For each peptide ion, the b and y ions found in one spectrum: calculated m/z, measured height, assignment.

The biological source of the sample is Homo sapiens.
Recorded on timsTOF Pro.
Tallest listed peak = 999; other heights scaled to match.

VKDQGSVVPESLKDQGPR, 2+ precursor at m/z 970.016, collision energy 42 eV
471.256 494 b4
528.278 466 b5
714.378 999 b7
813.446 505 b8
813.458 444 y7
1126.574 821 b11
1126.585 183 y10
1225.654 266 y11

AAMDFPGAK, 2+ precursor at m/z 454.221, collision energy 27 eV
372.224 999 y4
519.293 877 y5
634.320 464 y6
765.360 374 y7
836.397 387 y8

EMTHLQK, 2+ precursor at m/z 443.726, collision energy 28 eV
499.197 668 b4
525.314 538 y4
612.281 779 b5
626.362 675 y5
740.340 455 b6
757.403 999 y6

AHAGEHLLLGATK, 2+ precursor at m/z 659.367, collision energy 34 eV
248.160 600 y2
280.140 619 b3
376.219 714 y4
489.303 345 y5
602.387 458 y6
603.263 392 b6
715.471 262 y7
716.347 333 b7
829.432 333 b8
852.530 690 y8
942.516 464 b9
999.537 559 b10
1038.594 666 y10
1070.574 488 b11
1109.631 999 y11
1171.622 684 b12

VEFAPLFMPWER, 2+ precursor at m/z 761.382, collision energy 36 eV
229.118 552 b2
376.187 999 b3
447.224 567 b4
490.241 428 y3
587.294 621 y4
718.334 328 y5
804.429 403 b7
865.403 616 y6
978.487 636 y7
1075.539 611 y8
1146.576 333 y9
1293.645 477 y10

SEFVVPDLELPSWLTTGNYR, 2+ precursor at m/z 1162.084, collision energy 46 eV
364.150 571 b3
463.219 806 b4
509.247 999 y4
562.287 521 b5
659.340 521 b6
711.342 442 y6
824.426 478 y7
887.451 507 b8
1010.505 392 y8
1016.494 606 b9
1097.537 528 y9
1129.578 514 b10
1194.590 293 y10
1307.674 507 y11

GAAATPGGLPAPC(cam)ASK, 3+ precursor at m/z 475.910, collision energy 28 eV
365.681 999 y7^2
479.245 839 y10^2
562.265 742 y5
578.295 902 y12^2
583.283 805 b8
649.332 680 y14^2
730.355 611 y7
843.439 534 y8

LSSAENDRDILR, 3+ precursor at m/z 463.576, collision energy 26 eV
336.711 353 y5^2
401.287 263 y3
516.314 213 y4
551.262 303 b10^2
551.286 284 y9^2
594.802 999 y10^2
638.318 404 y11^2
901.485 69 y7
1101.517 220 b10

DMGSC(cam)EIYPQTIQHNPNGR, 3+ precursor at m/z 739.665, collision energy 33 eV
304.096 315 b3
443.236 392 y4
518.768 311 y9^2
551.159 348 b5
557.279 279 y5
582.797 283 y10^2
631.323 967 y11^2
680.201 287 b6
694.338 303 y6
712.855 861 y12^2
769.397 699 y13^2
822.397 336 y7
833.918 271 y14^2
913.934 825 y15^2
935.481 372 y8
985.961 999 y17^2
1036.528 518 y9
1261.640 230 y11

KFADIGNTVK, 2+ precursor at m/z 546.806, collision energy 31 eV
518.293 344 y5
575.319 186 b5
631.377 824 y6
632.340 446 b6
746.383 469 b7
746.404 198 y7
817.441 999 y8
847.431 587 b8
946.499 440 b9
964.510 485 y9

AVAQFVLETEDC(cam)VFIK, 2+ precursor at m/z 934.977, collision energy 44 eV
260.197 999 y2
370.208 288 b4
407.265 365 y3
616.345 591 b6
666.364 197 y5
729.429 226 b7
781.391 303 y6
1011.482 168 y8
1140.524 341 y9
1253.608 399 y10

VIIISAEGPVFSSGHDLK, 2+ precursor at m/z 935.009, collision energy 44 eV
213.160 743 b2
326.244 541 b3
439.328 608 b4
512.283 608 y4
569.304 743 y5
656.336 541 y6
726.440 676 b7
743.368 804 y7
783.461 999 b8
880.514 841 b9
890.437 826 y8
979.582 293 b10
1086.558 668 y10
1143.579 571 y11
1272.622 496 y12
1430.691 240 y14

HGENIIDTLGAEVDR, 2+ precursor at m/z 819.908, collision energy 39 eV
389.214 516 y3
438.173 999 b4
518.257 548 y4
551.257 320 b5
589.294 287 y5
646.315 718 y6
664.341 503 b6
759.400 313 y7
860.447 157 y8
880.416 464 b8
975.474 392 y9
993.500 450 b9
1088.558 483 y10
1250.601 392 b12
1315.685 490 y12

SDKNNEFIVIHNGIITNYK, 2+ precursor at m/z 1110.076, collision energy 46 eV
331.161 549 b3
424.219 357 y3
525.267 437 y4
688.290 999 b6
835.358 695 b7
922.499 470 y8
948.442 410 b8
1047.510 404 b9
1059.558 542 y9
1160.595 483 b10
1172.642 814 y10